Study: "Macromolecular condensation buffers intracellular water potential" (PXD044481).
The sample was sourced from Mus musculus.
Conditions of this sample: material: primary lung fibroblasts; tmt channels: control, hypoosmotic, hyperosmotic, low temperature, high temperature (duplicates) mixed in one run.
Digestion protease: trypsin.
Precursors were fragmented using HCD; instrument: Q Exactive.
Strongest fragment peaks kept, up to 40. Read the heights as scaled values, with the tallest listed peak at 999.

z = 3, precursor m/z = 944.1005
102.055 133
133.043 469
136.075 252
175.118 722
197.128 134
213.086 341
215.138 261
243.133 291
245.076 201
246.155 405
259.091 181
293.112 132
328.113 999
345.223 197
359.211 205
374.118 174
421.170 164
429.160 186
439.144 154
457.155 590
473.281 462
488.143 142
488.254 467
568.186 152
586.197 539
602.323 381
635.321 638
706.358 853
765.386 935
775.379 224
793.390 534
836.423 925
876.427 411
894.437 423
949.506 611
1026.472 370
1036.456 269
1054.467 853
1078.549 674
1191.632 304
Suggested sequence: [TMT6plex]-EEFASTC[Carbamidomethyl]PDDEEIELAYEQVAR, high, 99%
Mods: a TMT 6/10/11-plex tag on the N-terminus and carbamidomethylation on C7
Calculated monoisotopic mass: 2829.2854 Da
Precursor error: -2.0 ppm
Backbone bonds with an ion: 17 of 21
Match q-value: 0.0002
From protein: Chloride intracellular channel protein 1 (Clic1, Q9Z1Q5)
Measured neutral mass: 2829.280 Da
Stretches of unproven order: P8-E12
Assignments:
mz,ion
328.113,int(PDD)
765.386,y6
836.423,y7
706.358,b4
1054.467,b7
175.118,y1
1078.549,y9
635.321,b3
949.506,y8
457.155,int(PDDE)
586.197,int(PDDEE)
793.390,b5
133.043,immonium C(cam)
488.254,b2
473.281,y4
894.437,b6
876.427,b6-H2O
246.155,y2
602.323,y5
1026.472,a7
213.086,int(PD)
1191.632,y10
243.133,int(EI)
1036.456,b7-H2O
215.138,int(EI-CO)
136.075,immonium Y
775.379,b5-H2O
359.211,b1
245.076,int(DE)
345.223,y3
259.091,int(EE)
374.118,int(DEE)
421.170,int(YEQ)
488.143,int(C[Carbamidomethyl]PDD)
102.055,immonium E
293.112,int(YE)